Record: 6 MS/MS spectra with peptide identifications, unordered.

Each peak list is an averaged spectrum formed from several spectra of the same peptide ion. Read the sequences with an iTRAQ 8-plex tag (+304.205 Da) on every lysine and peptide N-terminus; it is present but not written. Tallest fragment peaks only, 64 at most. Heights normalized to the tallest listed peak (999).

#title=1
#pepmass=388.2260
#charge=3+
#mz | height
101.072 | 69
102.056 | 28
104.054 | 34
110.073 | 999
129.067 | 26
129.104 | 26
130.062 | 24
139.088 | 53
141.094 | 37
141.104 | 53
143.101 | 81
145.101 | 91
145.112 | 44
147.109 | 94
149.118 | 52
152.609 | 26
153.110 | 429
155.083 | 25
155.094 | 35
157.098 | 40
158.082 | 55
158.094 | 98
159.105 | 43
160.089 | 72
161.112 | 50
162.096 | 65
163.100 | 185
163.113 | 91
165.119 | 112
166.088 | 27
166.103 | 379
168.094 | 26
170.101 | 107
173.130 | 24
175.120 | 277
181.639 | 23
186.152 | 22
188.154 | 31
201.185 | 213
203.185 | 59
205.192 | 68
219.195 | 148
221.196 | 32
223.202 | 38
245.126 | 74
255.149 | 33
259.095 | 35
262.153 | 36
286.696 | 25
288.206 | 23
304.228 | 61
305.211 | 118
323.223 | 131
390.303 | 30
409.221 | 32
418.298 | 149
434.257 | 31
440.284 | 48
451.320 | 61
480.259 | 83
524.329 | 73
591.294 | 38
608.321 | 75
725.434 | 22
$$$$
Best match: LHQAFSR
ID confidence: 0.99
Fragment ions: 101.072 -> imm Q, 110.073 -> imm H, 158.094 -> y1-17, 175.120 -> y1, 245.126 -> y2-17, 262.153 -> y2, 305.211 -> intact tag, 390.303 -> a1, 409.221 -> y3, 418.298 -> b1, 480.259 -> y4, 591.294 -> y5-17, 608.321 -> y5

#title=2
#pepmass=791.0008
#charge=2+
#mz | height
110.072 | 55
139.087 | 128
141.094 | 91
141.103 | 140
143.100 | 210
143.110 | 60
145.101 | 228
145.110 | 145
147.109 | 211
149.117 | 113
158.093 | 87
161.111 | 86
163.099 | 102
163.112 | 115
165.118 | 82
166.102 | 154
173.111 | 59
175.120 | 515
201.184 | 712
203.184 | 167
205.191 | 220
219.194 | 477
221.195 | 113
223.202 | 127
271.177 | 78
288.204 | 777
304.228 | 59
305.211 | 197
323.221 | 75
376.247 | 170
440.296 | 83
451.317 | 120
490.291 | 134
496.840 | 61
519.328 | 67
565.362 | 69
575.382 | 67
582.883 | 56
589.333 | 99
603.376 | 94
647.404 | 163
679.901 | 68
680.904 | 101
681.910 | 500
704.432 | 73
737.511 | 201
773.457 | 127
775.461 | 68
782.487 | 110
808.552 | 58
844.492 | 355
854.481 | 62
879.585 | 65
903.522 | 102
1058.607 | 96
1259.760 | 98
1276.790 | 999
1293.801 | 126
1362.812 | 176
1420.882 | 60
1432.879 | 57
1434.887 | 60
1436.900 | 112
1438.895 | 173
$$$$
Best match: KAAITAEIR
ID confidence: 0.99
Fragment ions: 158.093 -> y1-17, 175.120 -> y1, 271.177 -> y2-17, 288.204 -> y2, 305.211 -> intact tag, 496.840 -> b4^2+, 582.883 -> b6^2+, 589.333 -> y5, 647.404 -> b7^2+, 737.511 -> b1, 773.457 -> y7, 782.487 -> parent-17^2+, 808.552 -> b2, 844.492 -> y8, 879.585 -> b3, 1293.801 -> b7

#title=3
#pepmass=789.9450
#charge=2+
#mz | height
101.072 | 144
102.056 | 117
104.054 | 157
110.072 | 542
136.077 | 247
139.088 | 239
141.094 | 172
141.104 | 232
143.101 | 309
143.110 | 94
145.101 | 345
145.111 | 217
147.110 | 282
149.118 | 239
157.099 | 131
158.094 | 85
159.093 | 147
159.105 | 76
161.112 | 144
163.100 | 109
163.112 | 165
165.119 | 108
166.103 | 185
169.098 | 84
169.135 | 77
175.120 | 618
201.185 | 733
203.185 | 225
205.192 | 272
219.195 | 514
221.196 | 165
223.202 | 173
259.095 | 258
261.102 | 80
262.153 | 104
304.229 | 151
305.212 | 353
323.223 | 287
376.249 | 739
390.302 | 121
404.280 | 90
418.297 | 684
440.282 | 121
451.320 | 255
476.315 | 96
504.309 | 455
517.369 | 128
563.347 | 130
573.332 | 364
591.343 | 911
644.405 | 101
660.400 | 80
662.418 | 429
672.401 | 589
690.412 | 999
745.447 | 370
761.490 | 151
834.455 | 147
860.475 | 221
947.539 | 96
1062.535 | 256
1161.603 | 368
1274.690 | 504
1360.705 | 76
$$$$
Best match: LVSDDIMNLVR
ID confidence: 0.99
Fragment ions: 104.054 -> imm M, 158.094 -> y1-17, 175.120 -> y1, 305.212 -> intact tag, 390.302 -> a1, 418.297 -> b1, 517.369 -> b2, 745.447 -> y6, 834.455 -> b5, 860.475 -> y7, 947.539 -> b6, 1062.535 -> y9, 1161.603 -> y10

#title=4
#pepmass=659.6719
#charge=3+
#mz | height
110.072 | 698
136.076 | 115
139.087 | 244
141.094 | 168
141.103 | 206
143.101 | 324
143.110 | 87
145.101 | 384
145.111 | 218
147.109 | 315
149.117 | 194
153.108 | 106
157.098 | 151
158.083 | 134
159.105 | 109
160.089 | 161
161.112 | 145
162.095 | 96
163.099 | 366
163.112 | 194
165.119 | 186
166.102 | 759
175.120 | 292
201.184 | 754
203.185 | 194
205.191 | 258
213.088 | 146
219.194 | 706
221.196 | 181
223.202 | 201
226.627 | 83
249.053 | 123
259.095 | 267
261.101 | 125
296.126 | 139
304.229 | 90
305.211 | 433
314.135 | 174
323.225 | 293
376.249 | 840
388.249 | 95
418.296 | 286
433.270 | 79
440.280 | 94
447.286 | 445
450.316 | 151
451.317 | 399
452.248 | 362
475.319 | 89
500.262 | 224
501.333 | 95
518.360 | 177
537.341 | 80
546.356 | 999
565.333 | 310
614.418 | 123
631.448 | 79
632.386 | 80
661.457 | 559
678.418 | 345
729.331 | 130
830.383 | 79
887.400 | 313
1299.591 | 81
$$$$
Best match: M(+15.99)LLPDTVGTGGDSHTR
ID confidence: 0.99
Fragment ions: 110.072 -> imm H, 175.120 -> y1, 305.211 -> intact tag, 452.248 -> b1, 500.262 -> y4, 501.333 -> b2-64, 537.341 -> a2, 565.333 -> b2, 614.418 -> b3-64, 678.418 -> b3, 729.331 -> y7, 830.383 -> y8, 887.400 -> y9, 1299.591 -> y13

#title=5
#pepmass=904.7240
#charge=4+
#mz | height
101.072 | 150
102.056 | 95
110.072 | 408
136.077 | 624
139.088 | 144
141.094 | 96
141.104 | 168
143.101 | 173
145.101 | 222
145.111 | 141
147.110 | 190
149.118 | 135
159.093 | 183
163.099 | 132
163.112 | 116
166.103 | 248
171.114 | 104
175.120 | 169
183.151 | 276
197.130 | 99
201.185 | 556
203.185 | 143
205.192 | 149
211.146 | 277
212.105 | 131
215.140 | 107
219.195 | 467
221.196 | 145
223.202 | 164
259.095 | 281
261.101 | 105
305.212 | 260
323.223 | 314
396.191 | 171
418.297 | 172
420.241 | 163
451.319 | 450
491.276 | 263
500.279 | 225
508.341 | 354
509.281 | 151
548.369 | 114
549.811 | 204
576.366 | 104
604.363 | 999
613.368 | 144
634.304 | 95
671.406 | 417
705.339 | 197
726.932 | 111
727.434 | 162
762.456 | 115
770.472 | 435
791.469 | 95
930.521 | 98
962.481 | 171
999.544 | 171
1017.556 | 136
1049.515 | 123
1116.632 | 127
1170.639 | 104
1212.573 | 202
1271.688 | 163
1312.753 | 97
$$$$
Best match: PRPDIVVSGINAGPNLGDDVIYSGTVAAAMEGR
ID confidence: 0.90
Fragment ions: 102.056 -> imm E, 136.077 -> imm Y, 175.120 -> y1, 305.212 -> intact tag, 604.363 -> b9-18^2+, 613.368 -> b9^2+, 634.304 -> y6, 705.339 -> y7, 726.932 -> b11^2+, 727.434 -> b11^2+ iso1, 762.456 -> b12^2+, 962.481 -> y10, 1049.515 -> y11, 1212.573 -> y12

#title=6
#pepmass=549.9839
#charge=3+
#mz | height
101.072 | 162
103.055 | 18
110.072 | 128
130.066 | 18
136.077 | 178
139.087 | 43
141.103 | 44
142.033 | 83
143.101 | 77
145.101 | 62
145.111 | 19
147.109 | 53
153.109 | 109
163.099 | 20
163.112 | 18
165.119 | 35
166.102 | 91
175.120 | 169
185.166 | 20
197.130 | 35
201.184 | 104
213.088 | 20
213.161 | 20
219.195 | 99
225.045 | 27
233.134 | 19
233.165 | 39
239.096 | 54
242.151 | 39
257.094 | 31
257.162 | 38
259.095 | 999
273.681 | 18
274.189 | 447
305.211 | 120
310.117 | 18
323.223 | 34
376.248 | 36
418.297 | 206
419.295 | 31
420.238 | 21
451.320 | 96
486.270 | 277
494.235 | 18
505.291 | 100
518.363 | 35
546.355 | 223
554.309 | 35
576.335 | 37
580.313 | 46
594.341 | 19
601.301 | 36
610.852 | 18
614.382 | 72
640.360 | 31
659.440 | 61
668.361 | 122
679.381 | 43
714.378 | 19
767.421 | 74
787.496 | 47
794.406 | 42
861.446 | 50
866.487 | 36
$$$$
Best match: LQLQFIDPDVR
ID confidence: 0.99
Fragment ions: 101.072 -> imm Q, 175.120 -> y1, 257.162 -> y2-17, 274.189 -> y2, 305.211 -> intact tag, 418.297 -> b1, 419.295 -> b1 iso1, 486.270 -> y4, 518.363 -> a2, 546.355 -> b2, 601.301 -> y5, 659.440 -> b3, 714.378 -> y6, 787.496 -> b4, 861.446 -> y7

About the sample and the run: The specimen is from Escherichia coli. Fragmentation technique: HCD.